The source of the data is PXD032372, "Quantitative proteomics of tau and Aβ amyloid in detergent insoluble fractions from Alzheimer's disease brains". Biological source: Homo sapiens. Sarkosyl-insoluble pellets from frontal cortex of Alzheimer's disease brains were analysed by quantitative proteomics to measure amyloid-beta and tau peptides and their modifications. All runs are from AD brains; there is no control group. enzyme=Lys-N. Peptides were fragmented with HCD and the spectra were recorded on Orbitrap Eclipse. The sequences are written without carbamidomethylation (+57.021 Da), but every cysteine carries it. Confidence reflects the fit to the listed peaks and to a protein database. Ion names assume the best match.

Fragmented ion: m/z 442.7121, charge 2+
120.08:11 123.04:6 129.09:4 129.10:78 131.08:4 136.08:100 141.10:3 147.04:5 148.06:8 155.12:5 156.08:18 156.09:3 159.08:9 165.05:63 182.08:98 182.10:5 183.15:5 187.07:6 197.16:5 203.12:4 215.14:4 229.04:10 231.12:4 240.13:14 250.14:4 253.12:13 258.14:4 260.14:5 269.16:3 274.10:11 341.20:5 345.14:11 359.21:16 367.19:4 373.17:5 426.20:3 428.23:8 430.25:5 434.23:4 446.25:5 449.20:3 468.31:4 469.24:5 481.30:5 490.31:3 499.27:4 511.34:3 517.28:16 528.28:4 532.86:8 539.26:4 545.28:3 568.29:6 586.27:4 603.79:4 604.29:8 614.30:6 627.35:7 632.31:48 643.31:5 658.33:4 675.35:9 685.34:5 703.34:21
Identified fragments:
131.08	SA-CO internal
136.08	imm. Y
159.08	SA internal
182.08	y1
187.07	AD internal
203.12	MV-CO internal
231.12	MV internal
240.13	VSA-H2O internal
250.14	b5-H2O++
253.12	y2
258.14	VSA internal
260.14	b2
274.10	SAD internal
341.20	b3-H2O
345.14	SADA internal
359.21	b3
373.17	VSAD internal
428.23	b4-H2O
446.25	b4
499.27	b5-H2O
517.28	b5
614.30	b6-H2O
632.31	b6
675.35	a7
685.34	b7-H2O
703.34	b7
Top hit: KMVSADAY
Confidence: secure, 99%
Modifications: none
Formula: C38H61N9O13S
Calculated monoisotopic mass: 883.4110 Da
Error: -1.5 ppm
Bond coverage: 6 of 7
Protein match: 2',3'-cyclic-nucleotide 3'-phosphodiesterase (CNP, P09543)
Residues: 79-86
Taxon: Homo sapiens
Measured neutral mass: 883.410 Da